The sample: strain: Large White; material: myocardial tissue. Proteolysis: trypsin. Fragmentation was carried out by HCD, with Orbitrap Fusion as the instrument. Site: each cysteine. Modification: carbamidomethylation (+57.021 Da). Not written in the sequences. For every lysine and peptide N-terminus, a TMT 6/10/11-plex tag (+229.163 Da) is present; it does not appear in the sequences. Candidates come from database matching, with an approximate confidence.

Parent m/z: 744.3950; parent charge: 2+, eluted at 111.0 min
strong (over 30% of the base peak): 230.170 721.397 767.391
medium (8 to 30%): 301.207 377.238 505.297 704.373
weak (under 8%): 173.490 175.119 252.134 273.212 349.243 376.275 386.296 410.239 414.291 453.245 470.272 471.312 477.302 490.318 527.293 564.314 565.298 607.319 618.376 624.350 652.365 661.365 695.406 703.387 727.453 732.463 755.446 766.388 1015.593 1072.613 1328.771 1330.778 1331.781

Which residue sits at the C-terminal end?
Arginine [R].

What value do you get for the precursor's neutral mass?
Take the m/z, subtract 1.00728, multiply what remains by 2, and you get 1486.775 Da.

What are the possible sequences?
FQFDPPGPPTR, 0.99

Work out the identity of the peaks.
* 175.12 = y1 +R
* 470.27 = y4 +PPT
* 527.29 = y5 +G
* 624.35 = y6 +P
* 721.40 = y7 +P
* 377.24 = b1 +F
* 505.30 = b2 +Q
* 652.37 = b3 +F
* 767.39 = b4 +D
* 453.25 = y4-17
* 607.32 = y6-17
* 703.39 = y7-18
* 704.37 = y7-17
* 349.24 = a1
* 477.30 = a2
* 252.13 = int(PPG)
* 230.17 = cleaved tag

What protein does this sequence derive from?
Titin (A0A480SN35), residues 8653 to 8663; number of other genes with the same peptide: 18.

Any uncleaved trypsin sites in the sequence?
No, none.